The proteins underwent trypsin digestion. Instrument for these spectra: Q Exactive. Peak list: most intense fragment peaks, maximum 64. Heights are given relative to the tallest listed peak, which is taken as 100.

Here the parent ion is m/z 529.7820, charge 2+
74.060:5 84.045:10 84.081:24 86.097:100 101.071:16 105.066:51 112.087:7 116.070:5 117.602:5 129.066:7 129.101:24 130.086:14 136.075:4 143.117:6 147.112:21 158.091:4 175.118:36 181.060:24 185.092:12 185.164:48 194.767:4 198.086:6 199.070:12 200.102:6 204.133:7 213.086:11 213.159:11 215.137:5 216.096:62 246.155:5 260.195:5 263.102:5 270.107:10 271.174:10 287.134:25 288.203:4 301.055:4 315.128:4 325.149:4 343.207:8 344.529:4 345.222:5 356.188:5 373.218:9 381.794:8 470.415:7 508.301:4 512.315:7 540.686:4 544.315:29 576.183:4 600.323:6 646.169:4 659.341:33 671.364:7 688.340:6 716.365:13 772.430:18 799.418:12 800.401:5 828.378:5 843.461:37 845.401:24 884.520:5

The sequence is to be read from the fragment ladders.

Given a precursor m/z of 529.7820 and a charge of 2+, the neutral mass equals 1057.549 Da.

From the C-terminus, the y series, with water plus one proton (19.018) as its origin:
y1 175.118: +156.100 = R
y2 246.155: +71.037 = A
y3 345.222: +99.067 = V
y5 544.315: +199.093 = a gap that may be A + Q (this step gives no order)
y6 659.341: +115.026 = D
y7 772.430: +113.089 = L/I
y8 843.461: +71.031 = A
End of the y ladder to MH+: 215.10 = a gap that may be N + T, or Q + S (this step gives no order)

b series, N-terminal end first, starting from the mass of a proton (1.007):
b2 216.096: +215.089 = a gap that may be N + T, or Q + S (this step gives no order)
b3 287.134: +71.038 = A

These steps get as far as (215.089 Da)ALD(199.093 Da)VAR, leaving the gaps open. Any L could be I.

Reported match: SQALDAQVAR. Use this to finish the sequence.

SQ accounts for the 215.089 gap (calc. 215.091).
AQ accounts for the 199.093 gap (calc. 199.096).
The peptide's calculated mass is 1057.552 Da.

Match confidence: almost certain, 99%
Ions assigned:
- imm(L/I), 86.097
- b2+, 216.096
- y8+, 843.461
- y1+, 175.118
- y6+, 659.341
- y5+, 544.315
- b3+, 287.134
- y7+, 772.430
- imm(Q), 101.071
- b2-NH3+, 199.070
- imm(Q-NH3), 84.045
- b3-NH3+, 270.107
- imm(R-NH3), 112.087
- QA internal, 200.102
- b2-H2O+, 198.086
- y2+, 246.155
- y3+, 345.222
- y1-NH3+, 158.091
- DAQ internal, 315.128